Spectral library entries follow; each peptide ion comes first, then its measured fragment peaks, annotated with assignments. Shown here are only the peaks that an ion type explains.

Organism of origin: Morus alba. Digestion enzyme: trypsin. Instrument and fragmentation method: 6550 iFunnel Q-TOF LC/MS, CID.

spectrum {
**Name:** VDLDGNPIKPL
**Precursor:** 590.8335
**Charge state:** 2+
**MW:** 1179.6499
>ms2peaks
[70.064,74][imm(P)] [72.079,87][imm(V)] [86.095,200][imm(L/I)] [187.105,111][a2] [211.144,95][y2-H2O] [215.100,112][b2] [229.118,54][int(DL)] [229.155,1000][y2] [284.196,66][y5++] [357.250,45][y3]
[470.329,77][y4] [525.276,102][b10++] [567.384,93][y5] [582.321,111][precursor-NH3++] [597.254,52][b6-NH3] [614.284,102][b6] [807.388,123][b8-NH3] [824.422,113][b8] [952.501,131][b9]
}
ID confidence: confident, 99%

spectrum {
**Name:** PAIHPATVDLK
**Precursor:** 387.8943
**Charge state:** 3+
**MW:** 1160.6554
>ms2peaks
[70.065,744][imm(P)] [72.080,167][imm(V)] [86.099,127][imm(L/I)] [110.072,326][imm(H)] [129.101,346][y1-H2O] [130.085,169][y1-NH3] [141.100,167][a2] [169.095,102][b2] [201.122,131][b4-H2O++] [260.198,1000][y2]
[282.180,158][b3] [344.693,209][b7++] [372.212,269][y7++] [382.216,184][precursor-NH3+++] [419.241,142][b4] [451.738,524][b9++] [484.235,198][int(PATVD)] [524.291,101][y10-NH3++] [532.805,125][y10++] [646.368,145][y6]
[743.435,169][y7]
}
ID confidence: confident, 99%

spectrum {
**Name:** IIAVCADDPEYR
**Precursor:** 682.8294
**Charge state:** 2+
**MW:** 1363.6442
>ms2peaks
[70.062,115][imm(P)] [86.095,648][imm(L/I)] [143.116,59][int(AV-CO)] [171.110,101][int(AV)] [199.180,1000][a2] [227.172,880][b2] [298.213,806][b3] [338.181,54][y2] [369.285,302][a4] [387.205,63][int(IAVC)]
[397.279,331][b4] [500.296,61][b5] [564.274,353][y4] [569.741,205][y10++] [626.291,52][y11++] [679.298,148][y5] [794.320,141][y6] [865.367,238][y7] [968.373,688][y8] [1067.438,185][y9]
[1138.479,412][y10]
}
ID confidence: confident, 99%